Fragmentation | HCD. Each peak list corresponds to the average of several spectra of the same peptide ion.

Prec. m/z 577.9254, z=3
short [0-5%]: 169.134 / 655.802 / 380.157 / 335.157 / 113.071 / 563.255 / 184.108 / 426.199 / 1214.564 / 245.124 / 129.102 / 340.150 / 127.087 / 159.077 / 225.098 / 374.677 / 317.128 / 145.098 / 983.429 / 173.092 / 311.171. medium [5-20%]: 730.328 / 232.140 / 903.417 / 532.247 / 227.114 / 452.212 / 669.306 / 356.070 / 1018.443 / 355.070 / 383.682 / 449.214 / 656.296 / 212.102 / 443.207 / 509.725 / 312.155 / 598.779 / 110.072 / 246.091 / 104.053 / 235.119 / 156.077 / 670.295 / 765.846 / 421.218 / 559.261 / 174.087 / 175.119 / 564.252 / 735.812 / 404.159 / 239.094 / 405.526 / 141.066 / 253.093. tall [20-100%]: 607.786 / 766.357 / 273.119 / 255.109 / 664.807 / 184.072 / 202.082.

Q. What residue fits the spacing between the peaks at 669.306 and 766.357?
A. gap=97.051; residue=proline (P); residue mass=97.053

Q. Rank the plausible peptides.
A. [Carbamyl]-GTAMNPVDHPHGGGEGR, firm, 99%

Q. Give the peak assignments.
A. 607.786: y12^2, 766.357: y8, 273.119: b3, 255.109: b3-H2O, 664.807: y13^2, 184.072: b2-H2O, 202.082: b2, 730.328: y14^2, 232.140: y2, 903.417: y9, 532.247: y6, 452.212: y9^2, 669.306: y7, 1018.443: y10, 383.682: y8^2, 449.214: internal-PVDH, 656.296: y13-NH3^2, 212.102: internal-NP, 443.207: y9-H2O^2, 509.725: y10^2, 312.155: internal-PVD, 598.779: y12-H2O^2, 110.072: H immonium, 246.091: internal-MN, 104.053: M immonium, 235.119: internal-HP, 765.846: y15^2, 559.261: y11^2, 174.087: a2, 175.119: y1, 404.159: b4, 253.093: internal-DH, 655.802: y13-H2O^2, 335.157: y7^2, 184.108: internal-NP-CO, 426.199: internal-NPVD, 1214.564: y12, 245.124: a3, 225.098: internal-DH-CO, 374.677: y8-H2O^2, 317.128: internal-AMN, 145.098: internal-TA-CO, 173.092: internal-TA, 311.171: internal-NPV

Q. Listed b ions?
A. b2, b3 and b4.